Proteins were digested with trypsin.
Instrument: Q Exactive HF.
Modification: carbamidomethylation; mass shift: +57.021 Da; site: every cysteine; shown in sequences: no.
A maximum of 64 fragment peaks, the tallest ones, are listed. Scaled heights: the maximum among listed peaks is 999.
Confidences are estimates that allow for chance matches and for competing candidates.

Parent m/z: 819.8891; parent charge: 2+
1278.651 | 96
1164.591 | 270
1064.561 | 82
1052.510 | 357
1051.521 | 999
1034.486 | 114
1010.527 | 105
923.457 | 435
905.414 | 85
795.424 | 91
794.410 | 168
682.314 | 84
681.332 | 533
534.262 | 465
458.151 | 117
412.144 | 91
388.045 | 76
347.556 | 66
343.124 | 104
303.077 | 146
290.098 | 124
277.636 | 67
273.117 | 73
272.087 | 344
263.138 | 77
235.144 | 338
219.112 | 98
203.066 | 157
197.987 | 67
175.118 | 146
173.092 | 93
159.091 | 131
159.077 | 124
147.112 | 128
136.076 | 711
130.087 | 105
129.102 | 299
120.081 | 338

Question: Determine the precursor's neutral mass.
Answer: 1637.764 Da. Working: subtract the proton mass 1.00728 from the m/z, then multiply by 2.

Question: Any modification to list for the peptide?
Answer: Nope.

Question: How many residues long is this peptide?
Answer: 15 amino acid residues.

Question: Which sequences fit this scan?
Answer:
1) SDSANIQELFSANSR - confident, 99%

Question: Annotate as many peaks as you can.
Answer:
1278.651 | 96 [y11]
1164.591 | 270 [y10]
1064.561 | 82 [unassigned]
1052.510 | 357 [unassigned]
1051.521 | 999 [y9]
1034.486 | 114 [y9-NH3]
1010.527 | 105 [unassigned]
923.457 | 435 [y8]
905.414 | 85 [unassigned]
795.424 | 91 [unassigned]
794.410 | 168 [y7]
682.314 | 84 [unassigned]
681.332 | 533 [y6]
534.262 | 465 [y5]
458.151 | 117 [b5-NH3]
412.144 | 91 [unassigned]
388.045 | 76 [unassigned]
347.556 | 66 [unassigned]
343.124 | 104 [b4-H2O]
303.077 | 146 [unassigned]
290.098 | 124 [b3]
277.636 | 67 [unassigned]
273.117 | 73 [internal SAN]
272.087 | 344 [b3-H2O]
263.138 | 77 [unassigned]
235.144 | 338 [unassigned]
219.112 | 98 [unassigned]
203.066 | 157 [b2]
197.987 | 67 [unassigned]
175.118 | 146 [y1]
173.092 | 93 [unassigned]
159.091 | 131 [unassigned]
159.077 | 124 [internal SA]
147.112 | 128 [unassigned]
136.076 | 711 [unassigned]
130.087 | 105 [unassigned]
129.102 | 299 [unassigned]
120.081 | 338 [imm F]

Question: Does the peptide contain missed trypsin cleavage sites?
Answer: There are none.